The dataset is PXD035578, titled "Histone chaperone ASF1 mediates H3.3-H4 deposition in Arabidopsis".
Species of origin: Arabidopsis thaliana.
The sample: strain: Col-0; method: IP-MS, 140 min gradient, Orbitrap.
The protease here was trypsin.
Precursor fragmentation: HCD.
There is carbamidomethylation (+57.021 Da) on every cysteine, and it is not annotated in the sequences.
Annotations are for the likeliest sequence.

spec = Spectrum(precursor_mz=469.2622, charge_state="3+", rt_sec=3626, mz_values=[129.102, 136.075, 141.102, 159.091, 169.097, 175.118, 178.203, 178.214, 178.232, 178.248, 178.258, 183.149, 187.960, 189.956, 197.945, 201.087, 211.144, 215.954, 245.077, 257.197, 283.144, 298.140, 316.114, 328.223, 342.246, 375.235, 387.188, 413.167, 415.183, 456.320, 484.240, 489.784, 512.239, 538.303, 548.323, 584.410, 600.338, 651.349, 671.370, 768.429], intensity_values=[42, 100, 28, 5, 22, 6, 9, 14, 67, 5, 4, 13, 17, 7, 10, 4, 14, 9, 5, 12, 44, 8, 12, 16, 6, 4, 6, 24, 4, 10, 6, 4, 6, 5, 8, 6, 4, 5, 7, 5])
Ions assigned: 328.223 y3; 456.320 y4; 584.410 y5; 342.246 y6++; 548.323 y10++; 283.144 a2; 298.140 internal PAE; 316.114 internal AED; 413.167 internal PAED; 415.183 internal AEDV; 136.075 imm. Y
Peptide call: FYPAEDVKKPLV, probability 85%
Modified residues: none
Elemental formula: C68H104N14O18
Error: -0.4 ppm
Share of listed intensity explained: 41%
Backbone bonds with an ion: 5 of 11
Neutral mass: 1404.765 Da
Specificity: one end was not made by the enzyme
Order taken from the database: F1-Y2, P3-D6, P10-V12